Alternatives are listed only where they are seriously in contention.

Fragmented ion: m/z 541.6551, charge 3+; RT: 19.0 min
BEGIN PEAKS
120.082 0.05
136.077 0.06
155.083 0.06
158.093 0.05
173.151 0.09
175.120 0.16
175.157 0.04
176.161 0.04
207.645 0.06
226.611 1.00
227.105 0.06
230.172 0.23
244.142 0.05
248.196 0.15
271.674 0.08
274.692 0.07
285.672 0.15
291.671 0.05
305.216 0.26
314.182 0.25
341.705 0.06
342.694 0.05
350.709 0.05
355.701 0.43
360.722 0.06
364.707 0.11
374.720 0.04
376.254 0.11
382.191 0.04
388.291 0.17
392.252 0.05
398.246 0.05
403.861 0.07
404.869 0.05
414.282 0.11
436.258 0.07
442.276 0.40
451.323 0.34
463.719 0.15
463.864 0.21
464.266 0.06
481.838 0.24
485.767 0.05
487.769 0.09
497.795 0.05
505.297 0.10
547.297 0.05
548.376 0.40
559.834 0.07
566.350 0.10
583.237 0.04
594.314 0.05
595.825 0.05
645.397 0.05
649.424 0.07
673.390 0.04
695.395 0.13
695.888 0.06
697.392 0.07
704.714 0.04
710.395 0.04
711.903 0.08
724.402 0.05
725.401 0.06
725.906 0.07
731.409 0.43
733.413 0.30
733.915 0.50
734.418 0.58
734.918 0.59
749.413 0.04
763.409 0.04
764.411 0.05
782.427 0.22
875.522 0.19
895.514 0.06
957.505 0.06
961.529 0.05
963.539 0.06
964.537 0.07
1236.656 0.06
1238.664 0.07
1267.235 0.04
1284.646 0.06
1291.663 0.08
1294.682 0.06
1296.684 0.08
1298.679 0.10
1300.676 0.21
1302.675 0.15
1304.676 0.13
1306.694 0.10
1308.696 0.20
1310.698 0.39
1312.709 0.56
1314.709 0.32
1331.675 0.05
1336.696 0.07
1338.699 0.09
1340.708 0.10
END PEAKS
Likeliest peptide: [TMTpro]-AESRPETPK[TMTpro]
Estimated probability: 90%
Chemical formula: C58[13C]14H121N15[15N]4O22
Precursor error: +9.2 ppm
Matched intensity: 16%
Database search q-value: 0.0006
Organism: Mus musculus
Order not shown by the fragments: S3-R4, P5-E6
Annotated peaks:
451.32,y1
548.38,y2
274.69,y2²⁺
649.42,y3
875.52,y5
559.83,y7²⁺
376.25,b1
505.30,b2
374.72,b4²⁺
487.77,b6²⁺
731.41,b4-NH3
957.51,b6-NH3
305.22,whole tag

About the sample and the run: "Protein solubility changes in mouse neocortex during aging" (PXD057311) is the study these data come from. The material is from Mus musculus. The study examines how protein solubility changes in mouse neocortex during aging, profiling the insoluble proteome (insolubilome) as a readout of proteostasis. Neocortex tissue fractions from mice of different ages were labelled with 18-plex TMT, pooled and fractionated, so every run contains all conditions. The sample: run type: fraction series; material: neocortex; fraction: basic pH fraction 54. Proteins were cut into peptides with trypsin. Peptides were fragmented with HCD and the spectra were recorded on Orbitrap Exploris 480.